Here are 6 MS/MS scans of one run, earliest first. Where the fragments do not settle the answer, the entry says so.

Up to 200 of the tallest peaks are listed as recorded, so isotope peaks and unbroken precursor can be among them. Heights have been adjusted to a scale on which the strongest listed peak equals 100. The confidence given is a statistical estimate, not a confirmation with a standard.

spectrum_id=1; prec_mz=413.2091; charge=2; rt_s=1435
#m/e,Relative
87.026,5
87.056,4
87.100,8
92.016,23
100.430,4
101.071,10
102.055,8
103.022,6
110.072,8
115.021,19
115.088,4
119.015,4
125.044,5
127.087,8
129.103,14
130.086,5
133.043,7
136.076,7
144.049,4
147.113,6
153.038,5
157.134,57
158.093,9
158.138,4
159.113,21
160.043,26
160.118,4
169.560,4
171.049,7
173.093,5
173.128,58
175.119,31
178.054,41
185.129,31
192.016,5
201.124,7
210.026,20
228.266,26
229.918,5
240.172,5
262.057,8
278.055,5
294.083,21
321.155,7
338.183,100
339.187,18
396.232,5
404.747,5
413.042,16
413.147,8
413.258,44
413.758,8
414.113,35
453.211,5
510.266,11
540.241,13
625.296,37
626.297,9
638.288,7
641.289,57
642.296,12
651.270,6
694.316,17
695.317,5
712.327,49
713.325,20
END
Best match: IATSDYR - 0.98
Modifications: none | Calculated monoisotopic mass: 824.4028 Da | Residues the ladder does not order: none
Peak annotations:
imm. Y 136.08
a(2) 157.13
y(1)-NH3 158.09
a(2) iso1 158.14
internal AT 173.09
y(1) 175.12
b(2) 185.13
y(2)-NH3 321.16
y(2) 338.18
y(2) iso1 339.19
y(3) 453.21
y(4) 540.24
y(5) 641.29
y(5) iso1 642.30
y(6)-H2O 694.32
y(6)-H2O iso1 695.32
y(6) 712.33
y(6) iso1 713.33

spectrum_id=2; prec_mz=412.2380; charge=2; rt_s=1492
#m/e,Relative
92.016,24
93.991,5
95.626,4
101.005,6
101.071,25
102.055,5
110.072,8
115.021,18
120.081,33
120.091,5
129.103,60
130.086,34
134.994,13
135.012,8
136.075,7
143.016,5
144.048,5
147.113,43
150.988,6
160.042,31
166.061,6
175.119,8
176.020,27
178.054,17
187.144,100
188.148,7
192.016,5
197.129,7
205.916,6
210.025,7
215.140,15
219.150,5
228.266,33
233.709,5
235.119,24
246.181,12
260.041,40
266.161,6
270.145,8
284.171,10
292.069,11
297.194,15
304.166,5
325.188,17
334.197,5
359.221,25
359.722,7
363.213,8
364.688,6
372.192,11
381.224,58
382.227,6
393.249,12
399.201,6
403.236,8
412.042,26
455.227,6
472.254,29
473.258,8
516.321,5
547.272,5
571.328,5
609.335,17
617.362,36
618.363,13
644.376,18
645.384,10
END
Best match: TIIDPHK - 0.45; else another sequence or form - 0.55
Peak annotations:
imm. H 110.07
y(1)-H2O 129.10
y(1)-NH3 130.09
y(1) 147.11
a(2) 187.14
a(2) iso1 188.15
b(2)-H2O 197.13
b(2) 215.14
y(2)-H2O 266.16
y(2) 284.17
y(3)-H2O 363.21
y(3) 381.22
y(3) iso1 382.23
prec-H2O^2 403.24
y(5) 609.34

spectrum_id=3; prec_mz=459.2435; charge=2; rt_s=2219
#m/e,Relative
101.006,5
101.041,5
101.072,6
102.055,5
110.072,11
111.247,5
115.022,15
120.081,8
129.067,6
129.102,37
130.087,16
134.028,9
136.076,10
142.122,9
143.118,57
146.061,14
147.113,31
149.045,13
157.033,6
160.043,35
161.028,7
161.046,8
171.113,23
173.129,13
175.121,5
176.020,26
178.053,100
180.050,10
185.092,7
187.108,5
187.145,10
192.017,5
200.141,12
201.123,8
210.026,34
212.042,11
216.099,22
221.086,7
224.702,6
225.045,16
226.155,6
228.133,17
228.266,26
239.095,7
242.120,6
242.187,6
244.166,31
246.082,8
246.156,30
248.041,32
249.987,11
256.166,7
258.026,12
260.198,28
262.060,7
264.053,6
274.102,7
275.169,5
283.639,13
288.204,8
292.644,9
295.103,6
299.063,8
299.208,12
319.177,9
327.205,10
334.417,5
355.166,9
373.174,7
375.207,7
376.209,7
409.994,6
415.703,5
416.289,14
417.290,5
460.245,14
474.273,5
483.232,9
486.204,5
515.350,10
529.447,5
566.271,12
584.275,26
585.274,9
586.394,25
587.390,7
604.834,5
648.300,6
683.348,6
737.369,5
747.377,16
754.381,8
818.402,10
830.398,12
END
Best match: VADASVMPK - 0.90
Modifications: none | Calculated monoisotopic mass: 916.4688 Da | Residues the ladder does not order: D3-S5
Peak annotations:
y(1)-H2O 129.10
y(1)-NH3 130.09
a(2) 143.12
y(1) 147.11
b(2) 171.11
y(2)-H2O 226.16
y(2) 244.17
y(3) 375.21
y(4) 474.27
y(7) 747.38
y(8) 818.40

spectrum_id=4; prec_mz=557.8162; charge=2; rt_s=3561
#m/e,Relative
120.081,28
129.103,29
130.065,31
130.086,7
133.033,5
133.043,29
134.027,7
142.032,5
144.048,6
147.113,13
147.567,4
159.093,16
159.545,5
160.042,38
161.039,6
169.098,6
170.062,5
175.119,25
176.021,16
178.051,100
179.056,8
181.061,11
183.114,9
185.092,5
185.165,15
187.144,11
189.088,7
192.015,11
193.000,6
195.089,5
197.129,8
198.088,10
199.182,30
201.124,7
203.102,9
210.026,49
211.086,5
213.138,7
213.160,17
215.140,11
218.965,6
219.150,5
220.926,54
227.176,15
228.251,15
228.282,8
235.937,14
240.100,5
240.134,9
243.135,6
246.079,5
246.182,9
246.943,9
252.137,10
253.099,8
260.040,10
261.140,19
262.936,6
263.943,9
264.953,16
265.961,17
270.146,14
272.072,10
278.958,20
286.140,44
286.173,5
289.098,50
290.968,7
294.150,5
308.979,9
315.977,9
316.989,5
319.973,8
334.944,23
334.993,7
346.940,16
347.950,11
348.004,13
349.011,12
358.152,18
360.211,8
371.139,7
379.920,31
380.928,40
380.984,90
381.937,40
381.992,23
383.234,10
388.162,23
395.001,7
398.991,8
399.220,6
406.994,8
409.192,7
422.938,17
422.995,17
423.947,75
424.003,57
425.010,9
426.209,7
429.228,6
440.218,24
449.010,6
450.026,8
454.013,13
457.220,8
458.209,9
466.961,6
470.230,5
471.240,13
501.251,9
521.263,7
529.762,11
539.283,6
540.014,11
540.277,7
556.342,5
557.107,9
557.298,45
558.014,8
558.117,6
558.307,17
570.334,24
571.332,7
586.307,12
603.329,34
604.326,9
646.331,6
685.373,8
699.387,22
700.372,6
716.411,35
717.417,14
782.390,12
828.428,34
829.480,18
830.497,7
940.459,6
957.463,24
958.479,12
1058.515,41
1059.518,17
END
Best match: GDLLIYGHVK - 0.80; else another sequence or form - 0.20
Peak annotations:
y(1)-H2O 129.10
y(1)-NH3 130.09
y(1) 147.11
y(2) 246.18
b(3) 286.14
b(4) 399.22
y(5)-NH3 586.31
y(5) 603.33
y(6)-NH3 699.39
y(6) 716.41
y(6) iso1 717.42

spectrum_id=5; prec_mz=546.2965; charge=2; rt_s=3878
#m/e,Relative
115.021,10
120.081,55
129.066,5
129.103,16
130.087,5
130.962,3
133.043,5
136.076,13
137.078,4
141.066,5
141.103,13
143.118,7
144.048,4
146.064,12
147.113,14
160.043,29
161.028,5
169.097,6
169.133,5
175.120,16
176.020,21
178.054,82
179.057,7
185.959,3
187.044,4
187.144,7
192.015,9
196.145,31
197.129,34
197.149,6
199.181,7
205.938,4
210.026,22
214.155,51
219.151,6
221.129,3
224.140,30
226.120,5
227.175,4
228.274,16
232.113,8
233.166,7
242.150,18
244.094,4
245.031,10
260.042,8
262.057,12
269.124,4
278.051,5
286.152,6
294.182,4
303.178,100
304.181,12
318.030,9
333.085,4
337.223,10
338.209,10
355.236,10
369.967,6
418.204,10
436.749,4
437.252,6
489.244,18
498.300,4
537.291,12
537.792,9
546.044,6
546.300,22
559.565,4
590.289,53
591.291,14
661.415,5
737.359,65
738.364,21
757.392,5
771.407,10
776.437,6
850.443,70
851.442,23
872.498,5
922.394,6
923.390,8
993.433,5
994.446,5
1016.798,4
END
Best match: no peptide assigned

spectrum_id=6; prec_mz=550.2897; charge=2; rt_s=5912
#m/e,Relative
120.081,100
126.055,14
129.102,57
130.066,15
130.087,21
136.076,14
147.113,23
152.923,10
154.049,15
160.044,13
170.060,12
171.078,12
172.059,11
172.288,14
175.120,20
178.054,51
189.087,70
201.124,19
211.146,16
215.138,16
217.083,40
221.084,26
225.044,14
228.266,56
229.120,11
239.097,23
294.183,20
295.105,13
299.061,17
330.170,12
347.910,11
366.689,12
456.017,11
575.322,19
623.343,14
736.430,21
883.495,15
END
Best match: SEFLDTLFK - 0.90
Modifications: none | Calculated monoisotopic mass: 1098.5597 Da | Residues the ladder does not order: S1-E2, D5-L7
Peak annotations:
imm. F 120.08
y(1)-H2O 129.10
y(1)-NH3 130.09
y(1) 147.11
a(2) 189.09
b(2) 217.08
y(2) 294.18
internal LDT 330.17
y(5) 623.34
y(6) 736.43
y(7) 883.50

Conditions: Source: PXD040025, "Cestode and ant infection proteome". The biological material was derived from Temnothorax nylanderi. Proteins were cut into peptides with trypsin. The fragmentation method was HCD, and the measurements were made on Q Exactive HF.